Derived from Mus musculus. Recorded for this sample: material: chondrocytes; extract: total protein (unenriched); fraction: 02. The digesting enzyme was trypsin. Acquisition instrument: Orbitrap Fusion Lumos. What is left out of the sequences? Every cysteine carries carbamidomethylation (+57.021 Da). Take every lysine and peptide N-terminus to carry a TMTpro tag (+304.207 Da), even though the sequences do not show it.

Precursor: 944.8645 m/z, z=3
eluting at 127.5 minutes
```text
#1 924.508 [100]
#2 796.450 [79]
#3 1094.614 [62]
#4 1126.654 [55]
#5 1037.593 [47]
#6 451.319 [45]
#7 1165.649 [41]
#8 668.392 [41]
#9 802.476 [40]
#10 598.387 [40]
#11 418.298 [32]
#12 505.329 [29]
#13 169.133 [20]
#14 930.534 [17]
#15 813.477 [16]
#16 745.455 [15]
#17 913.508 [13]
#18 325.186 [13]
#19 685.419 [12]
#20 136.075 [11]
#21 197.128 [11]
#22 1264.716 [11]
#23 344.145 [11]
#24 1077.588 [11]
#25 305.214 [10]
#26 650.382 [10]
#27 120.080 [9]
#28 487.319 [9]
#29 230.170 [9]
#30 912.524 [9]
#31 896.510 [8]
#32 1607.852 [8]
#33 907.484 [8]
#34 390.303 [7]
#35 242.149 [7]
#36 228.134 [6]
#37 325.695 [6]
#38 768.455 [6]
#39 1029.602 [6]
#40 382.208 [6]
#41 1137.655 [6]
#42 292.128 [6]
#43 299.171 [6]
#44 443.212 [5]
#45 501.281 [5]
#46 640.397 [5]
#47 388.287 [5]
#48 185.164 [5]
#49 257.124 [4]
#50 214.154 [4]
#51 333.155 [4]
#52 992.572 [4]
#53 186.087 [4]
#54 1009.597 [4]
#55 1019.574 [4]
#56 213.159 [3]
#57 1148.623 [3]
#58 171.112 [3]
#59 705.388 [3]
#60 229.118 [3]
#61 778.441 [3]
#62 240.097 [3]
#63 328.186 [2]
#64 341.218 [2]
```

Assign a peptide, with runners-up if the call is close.
ISYQQLGAVLDDVPVQGFFK
Est. probability: 0.99

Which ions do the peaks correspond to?
b5	924.508
b4	796.450
b7	1094.614
y7	1126.654
b6	1037.593
y1	451.319
b8	1165.649
b3	668.392
y4	802.476
y2	598.387
b1	418.298
b2	505.329
int. VP-CO	169.133
y5	930.534
y3	745.455
y5-NH3	913.508
int. PVQ	325.186
imm Y	136.075
int. VP	197.128
b9	1264.716
int. LDD	344.145
b7-NH3	1077.588
intact tag	305.214
b3-H2O	650.382
imm F	120.080
b2-H2O	487.319
a5	896.510
b12	1607.852
b5-NH3	907.484
a1	390.303
int. QL	242.149
int. VQ	228.134
a4	768.455
y6	1029.602
int. PVQG	382.208
a8	1137.655
int. YQ	292.128
int. QLG	299.171
int. VLDD	443.212
a3	640.397
int. VL-CO	185.164
int. QQ	257.124
int. QL-CO	214.154
int. QGF	333.155
int. QG	186.087
a6	1009.597
b6-H2O	1019.574
int. VL	213.159
b8-NH3	1148.623
int. LG	171.112
int. LD	229.118
b4-H2O	778.441
int. VLD	328.186
int. LGAV	341.218

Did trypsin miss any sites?
No missed sites.